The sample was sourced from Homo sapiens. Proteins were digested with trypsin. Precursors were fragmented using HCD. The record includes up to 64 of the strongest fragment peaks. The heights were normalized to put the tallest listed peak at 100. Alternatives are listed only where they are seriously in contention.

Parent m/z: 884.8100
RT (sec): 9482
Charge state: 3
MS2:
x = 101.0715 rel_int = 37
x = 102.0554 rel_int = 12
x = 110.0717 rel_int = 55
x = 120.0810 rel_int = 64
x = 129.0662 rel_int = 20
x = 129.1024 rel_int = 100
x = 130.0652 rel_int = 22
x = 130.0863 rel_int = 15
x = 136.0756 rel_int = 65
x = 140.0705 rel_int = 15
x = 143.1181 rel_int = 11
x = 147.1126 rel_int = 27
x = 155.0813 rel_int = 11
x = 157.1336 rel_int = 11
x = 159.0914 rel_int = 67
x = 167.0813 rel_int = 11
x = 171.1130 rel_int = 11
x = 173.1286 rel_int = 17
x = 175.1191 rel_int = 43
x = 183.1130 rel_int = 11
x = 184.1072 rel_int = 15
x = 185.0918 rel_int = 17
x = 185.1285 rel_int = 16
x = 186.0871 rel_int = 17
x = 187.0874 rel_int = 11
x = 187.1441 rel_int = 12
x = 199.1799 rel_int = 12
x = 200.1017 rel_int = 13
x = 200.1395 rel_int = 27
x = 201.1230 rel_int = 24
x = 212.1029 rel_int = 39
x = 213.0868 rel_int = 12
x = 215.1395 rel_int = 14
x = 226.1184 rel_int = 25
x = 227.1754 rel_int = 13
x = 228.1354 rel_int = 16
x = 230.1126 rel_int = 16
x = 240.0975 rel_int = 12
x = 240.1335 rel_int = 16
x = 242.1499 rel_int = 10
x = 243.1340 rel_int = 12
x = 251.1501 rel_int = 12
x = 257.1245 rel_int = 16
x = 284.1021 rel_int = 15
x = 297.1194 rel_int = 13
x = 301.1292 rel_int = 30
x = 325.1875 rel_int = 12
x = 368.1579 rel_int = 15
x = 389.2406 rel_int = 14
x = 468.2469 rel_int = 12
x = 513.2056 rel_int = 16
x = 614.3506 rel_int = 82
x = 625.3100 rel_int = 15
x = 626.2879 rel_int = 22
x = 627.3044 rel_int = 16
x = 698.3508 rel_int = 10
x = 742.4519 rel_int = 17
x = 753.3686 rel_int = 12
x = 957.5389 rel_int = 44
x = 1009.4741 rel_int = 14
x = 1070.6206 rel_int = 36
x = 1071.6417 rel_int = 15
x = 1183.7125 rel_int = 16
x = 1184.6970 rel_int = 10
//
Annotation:
129.1024	y1-H2O
614.3506	y5
159.0914	immonium W
957.5389	y8
212.1029	b2-H2O
101.0715	a1
1070.6206	y9
147.1126	y1
626.2879	b5-NH3
742.4519	y6
513.2056	b4-NH3
257.1245	internal GQA
1183.7125	y10
230.1126	b2
130.0863	y1-NH3
625.3100	b5-H2O
389.2406	y3
1009.4741	b9-H2O
213.0868	b2-NH3
468.2469	internal PQLE
753.3686	b6-H2O
102.0554	immonium E
Peptide: QTWNLQGQALEQAIISQKPQLEK isolated at M+1 - 90%
Molecular formula: C117H191N33O37; Matched intensity: 45%; Cleavages seen: 8 of 22; Observed mass: 2651.408 Da (M+1 peak); Residues the ladder does not order: Q1-T2, W3-A13, S16-Q17, P19-Q20, L21-E22